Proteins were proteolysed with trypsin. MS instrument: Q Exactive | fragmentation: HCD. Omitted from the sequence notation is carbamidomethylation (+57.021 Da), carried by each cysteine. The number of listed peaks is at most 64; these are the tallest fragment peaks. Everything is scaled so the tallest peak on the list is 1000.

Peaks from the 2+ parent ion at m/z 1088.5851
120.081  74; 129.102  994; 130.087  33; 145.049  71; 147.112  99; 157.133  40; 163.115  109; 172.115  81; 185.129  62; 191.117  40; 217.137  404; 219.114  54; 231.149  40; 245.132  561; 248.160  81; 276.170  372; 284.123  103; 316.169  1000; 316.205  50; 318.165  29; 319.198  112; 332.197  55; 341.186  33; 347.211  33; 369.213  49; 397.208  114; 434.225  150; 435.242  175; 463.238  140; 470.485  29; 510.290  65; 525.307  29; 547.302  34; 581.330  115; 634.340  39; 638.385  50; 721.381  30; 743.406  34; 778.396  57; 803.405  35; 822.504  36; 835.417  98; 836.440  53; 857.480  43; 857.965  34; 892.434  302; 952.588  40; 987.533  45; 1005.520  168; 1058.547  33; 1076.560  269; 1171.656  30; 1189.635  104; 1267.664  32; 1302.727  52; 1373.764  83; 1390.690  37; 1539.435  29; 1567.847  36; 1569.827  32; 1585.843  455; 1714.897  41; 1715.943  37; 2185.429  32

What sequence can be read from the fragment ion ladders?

A precursor at m/z 1088.5851 with charge 2+ means a neutral mass of 2175.156 Da.

y series | from C-terminus | start H2O + H+ (19.018):
y1 147.112: +128.094 = K
y2 248.160: +101.048 = T
y3 319.198: +71.038 = A
y4 434.225: +115.027 = D
y5 547.302: +113.077 = L/I
y6 634.340: +87.038 = S
y8 778.396: +144.056 = a gap that fits G + S (order open)
y9 835.417: +57.021 = G
y10 892.434: +57.017 = G
y11 1005.520: +113.086 = L/I
y12 1076.560: +71.040 = A
y13 1189.635: +113.075 = L/I
y14 1302.727: +113.092 = L/I
y15 1373.764: +71.037 = A
y17 1585.843: +212.079 = a gap that fits D + P (order open)
Remaining mass between the last y ion and MH+: 590.32 = an unassigned stretch

b series from the N-terminal end, starting value H+ (1.007):
b2 245.132: +244.125 = a gap that fits F + P, or L/I + M (order open)
b3 316.169: +71.037 = A
b4 463.238: +147.069 = F
b ion 803.405: +340.167 = an unassigned stretch
b ion 987.533: +184.128 = a gap that fits A + L/I (order open)
b ion 1171.656: +184.123 = a gap that fits A + L/I (order open)

Across the two ladders, b 463.238 to the complement of y 1585.843: 128.09 = K

Combined: {244.125}AFK{212.079}ALLALGG{144.056}SLDATK. These steps give only the mass of each gap. Each L may be isoleucine.

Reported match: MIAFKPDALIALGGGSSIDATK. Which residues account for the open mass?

MI weighs 244.125, for the gap of 244.125.
PD weighs 212.080, for the gap of 212.079.
GS weighs 144.053, for the gap of 144.056.
Its calculated mass is 2175.161 Da, and the precursor gives 2175.156.

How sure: very strong
Ions assigned:
316.169	b3
129.102	y1-H2O
245.132	b2
1585.843	y17
217.137	a2
276.170	internal-FK
892.434	y10
1076.560	y12
435.242	a4
1005.520	y11
434.225	y4
463.238	b4
581.330	internal-PDALIA
397.208	internal-PDAL
319.198	y3
1189.635	y13
284.123	internal-PDA
147.112	y1
835.417	y9
1373.764	y15
248.160	y2
120.081	F immonium
510.290	internal-PDALI
185.129	internal-IA
778.396	y8
332.197	internal-IAF
219.114	internal-AF
1302.727	y14
987.533	b9
857.480	y18++
191.117	internal-AF-CO
157.133	internal-IA-CO
634.340	y6
1567.847	y17-H2O
803.405	b7
547.302	y5
1058.547	y12-H2O
130.087	y1-NH3
347.211	internal-AFK
1171.656	b11